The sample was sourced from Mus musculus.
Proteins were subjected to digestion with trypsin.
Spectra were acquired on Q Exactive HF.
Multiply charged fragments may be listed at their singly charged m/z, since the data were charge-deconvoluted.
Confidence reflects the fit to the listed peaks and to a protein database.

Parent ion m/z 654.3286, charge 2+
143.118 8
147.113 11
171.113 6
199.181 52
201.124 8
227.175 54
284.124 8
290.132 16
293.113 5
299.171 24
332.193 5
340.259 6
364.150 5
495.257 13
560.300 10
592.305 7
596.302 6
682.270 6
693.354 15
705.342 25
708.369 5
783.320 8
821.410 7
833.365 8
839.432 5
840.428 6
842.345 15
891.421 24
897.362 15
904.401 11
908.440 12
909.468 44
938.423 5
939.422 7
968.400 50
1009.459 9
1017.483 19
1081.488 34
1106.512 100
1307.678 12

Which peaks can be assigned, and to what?
y1 +K 147.113 | y6 682.270 | y7 +T 783.320 | y8 +N 897.362 | y9 +A 968.400 | y10 +I 1081.488 | b2 +IL 227.175 | b3 +I 340.259 | y8-64 833.365 | y9-64 904.401 | y10-64 1017.483 | a2 199.181 | int(IAN) 299.171

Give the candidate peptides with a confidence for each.
ILIANTGM[Oxidation]DTDK - 99%